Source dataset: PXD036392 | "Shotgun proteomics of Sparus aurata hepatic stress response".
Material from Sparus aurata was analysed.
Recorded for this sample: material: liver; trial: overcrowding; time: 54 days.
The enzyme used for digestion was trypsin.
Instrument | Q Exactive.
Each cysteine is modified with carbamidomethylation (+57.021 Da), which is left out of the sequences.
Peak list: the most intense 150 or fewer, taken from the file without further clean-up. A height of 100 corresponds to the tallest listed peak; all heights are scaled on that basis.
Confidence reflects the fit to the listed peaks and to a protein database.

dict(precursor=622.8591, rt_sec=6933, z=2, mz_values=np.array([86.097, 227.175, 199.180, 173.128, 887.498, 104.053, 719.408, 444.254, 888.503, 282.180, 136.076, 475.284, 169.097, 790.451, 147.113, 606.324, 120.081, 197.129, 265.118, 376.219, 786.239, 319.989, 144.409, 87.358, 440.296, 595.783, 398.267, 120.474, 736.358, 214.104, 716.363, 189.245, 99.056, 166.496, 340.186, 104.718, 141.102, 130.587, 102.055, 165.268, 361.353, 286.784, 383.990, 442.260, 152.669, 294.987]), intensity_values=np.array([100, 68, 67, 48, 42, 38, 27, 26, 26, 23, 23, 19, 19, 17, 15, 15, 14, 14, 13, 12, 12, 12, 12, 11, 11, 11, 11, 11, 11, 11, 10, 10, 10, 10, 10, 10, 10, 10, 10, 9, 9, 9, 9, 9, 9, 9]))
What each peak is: y1 = 147.113; y4 = 376.219; y5 = 475.284; y6 = 606.324; y7 = 719.408; y8 = 790.451; y9 = 887.498; y9^2+ = 444.254; b2 = 227.175; a2 = 199.180; int PA-CO = 141.102; int PA = 169.097; int PAL = 282.180; imm(L/I) = 86.097; imm(M) = 104.053; y9 M+1 = 888.503
ID: LLMPALMVTAGK
Match probability: 0.99
Modified residues: none
Precursor mass error: +0.3 ppm
Intensity explained: 59%
Backbone bonds with an ion: 8 of 11
Observed mass: 1243.704 Da
Order taken from the database: T9-G11